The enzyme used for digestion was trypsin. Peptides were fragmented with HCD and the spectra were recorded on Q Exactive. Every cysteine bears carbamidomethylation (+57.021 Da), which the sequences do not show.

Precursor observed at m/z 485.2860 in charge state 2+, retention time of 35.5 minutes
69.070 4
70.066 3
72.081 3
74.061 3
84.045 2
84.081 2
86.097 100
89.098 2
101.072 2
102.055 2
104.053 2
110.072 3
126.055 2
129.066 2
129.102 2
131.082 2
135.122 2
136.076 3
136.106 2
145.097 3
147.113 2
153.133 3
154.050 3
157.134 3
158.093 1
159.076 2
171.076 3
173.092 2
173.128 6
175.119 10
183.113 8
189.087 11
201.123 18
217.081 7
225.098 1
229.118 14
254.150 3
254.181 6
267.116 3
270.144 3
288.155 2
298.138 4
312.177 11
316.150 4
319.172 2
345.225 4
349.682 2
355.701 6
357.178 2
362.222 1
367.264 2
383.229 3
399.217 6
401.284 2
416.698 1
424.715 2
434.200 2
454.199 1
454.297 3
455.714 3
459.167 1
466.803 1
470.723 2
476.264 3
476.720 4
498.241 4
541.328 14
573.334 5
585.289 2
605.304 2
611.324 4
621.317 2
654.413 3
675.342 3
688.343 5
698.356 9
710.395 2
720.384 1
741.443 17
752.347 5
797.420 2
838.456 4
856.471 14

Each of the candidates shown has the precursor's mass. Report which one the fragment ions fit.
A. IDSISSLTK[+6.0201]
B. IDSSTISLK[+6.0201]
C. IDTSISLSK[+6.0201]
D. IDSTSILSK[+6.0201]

Candidate A, IDSISSLTK[+6.0201].

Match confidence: very high, 99%
Labelled peaks:
* 86.10 = imm(L/I)
* 201.12 = a2
* 741.44 = y7
* 229.12 = b2
* 856.47 = y8
* 541.33 = y5
* 254.18 = y2
* 316.15 = b3
* 298.14 = b3-H2O
* 838.46 = y8-H2O
* 654.41 = y6
* 454.30 = y4
* 153.13 = y1
* 74.06 = imm(T)
* 135.12 = y1-H2O
* 367.26 = y3
* 288.16 = a3
* 585.29 = b6-H2O
* 136.11 = y1-NH3
* 362.22 = y7-H2O(2+)